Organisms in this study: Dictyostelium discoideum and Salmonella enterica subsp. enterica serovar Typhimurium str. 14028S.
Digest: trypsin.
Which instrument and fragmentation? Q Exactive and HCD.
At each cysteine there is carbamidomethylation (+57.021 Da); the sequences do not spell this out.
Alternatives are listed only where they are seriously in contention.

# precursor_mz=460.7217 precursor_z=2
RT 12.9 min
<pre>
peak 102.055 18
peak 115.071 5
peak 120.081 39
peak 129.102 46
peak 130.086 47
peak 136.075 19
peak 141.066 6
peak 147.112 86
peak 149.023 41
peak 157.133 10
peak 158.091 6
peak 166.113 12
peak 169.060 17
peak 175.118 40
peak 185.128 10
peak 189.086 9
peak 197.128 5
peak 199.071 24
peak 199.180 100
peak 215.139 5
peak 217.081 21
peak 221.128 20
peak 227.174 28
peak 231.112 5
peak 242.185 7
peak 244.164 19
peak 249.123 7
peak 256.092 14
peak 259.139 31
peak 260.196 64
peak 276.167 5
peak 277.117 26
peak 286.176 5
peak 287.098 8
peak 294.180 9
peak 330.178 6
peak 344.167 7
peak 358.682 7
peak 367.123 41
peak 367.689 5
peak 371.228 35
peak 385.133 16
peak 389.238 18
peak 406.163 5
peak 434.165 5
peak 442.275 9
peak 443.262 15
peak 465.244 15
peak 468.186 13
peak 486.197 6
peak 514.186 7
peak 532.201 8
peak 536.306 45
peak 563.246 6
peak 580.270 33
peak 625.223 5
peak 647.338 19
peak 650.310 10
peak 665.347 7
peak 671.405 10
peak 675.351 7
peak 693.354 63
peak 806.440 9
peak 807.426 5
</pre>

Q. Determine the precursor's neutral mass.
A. Applying (m/z − 1.00728) × 2 yields 919.429 Da.

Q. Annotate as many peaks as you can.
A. 147.112 y1 +K | 260.196 y2 +I | 389.238 y3 +E | 536.306 y4 +F | 665.347 y5 +E | 169.060 b2 +(pyro)-QG | 256.092 b3 +S | 385.133 b4 +E | 532.201 b5 +F | 129.102 y1-H2O | 130.086 y1-NH3 | 242.185 y2-H2O | 371.228 y3-H2O | 647.338 y5-H2O | 367.689 y6-H2O++ | 367.123 b4-H2O | 514.186 b5-H2O | 141.066 a2 | 102.055 imm E | 120.081 imm F

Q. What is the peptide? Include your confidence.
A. (pyro)-QGSEFEIK
How sure: secure, 99%
Also possible: nothing close